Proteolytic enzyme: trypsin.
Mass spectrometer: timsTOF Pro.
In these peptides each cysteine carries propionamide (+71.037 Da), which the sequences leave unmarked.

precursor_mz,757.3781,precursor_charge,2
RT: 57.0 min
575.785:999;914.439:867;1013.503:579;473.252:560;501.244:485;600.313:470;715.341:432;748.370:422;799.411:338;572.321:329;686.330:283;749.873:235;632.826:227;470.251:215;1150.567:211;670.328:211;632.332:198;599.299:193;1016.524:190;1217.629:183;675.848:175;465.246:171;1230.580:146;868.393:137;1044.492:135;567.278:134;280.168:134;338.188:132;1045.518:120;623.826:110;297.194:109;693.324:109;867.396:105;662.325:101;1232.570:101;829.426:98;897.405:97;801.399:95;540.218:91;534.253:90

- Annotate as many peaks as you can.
  int LHVD: 465.246
y3: 470.251
a4: 473.252
b4: 501.244
int SEWH: 540.218
y9-NH3^2+: 567.278
a5: 572.321
y9^2+: 575.785
y4: 599.299
b5: 600.313
y10^2+: 632.332
y11^2+: 675.848
y5: 686.330
b6: 715.341
precursor-H2O^2+: 748.370
y6: 799.411
y7-NH3: 897.405
y7: 914.439
y8: 1013.503
b9: 1044.492
y9: 1150.567
b10: 1230.580

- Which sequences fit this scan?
  YSLHVDISEWHK
P(correct): 99%

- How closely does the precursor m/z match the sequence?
  The deviation from the calculated m/z of 757.3753 is +3.6 ppm.

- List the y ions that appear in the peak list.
  y3, y4, y5, y6, y7, y8, y9, y10 and y11.

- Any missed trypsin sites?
  No.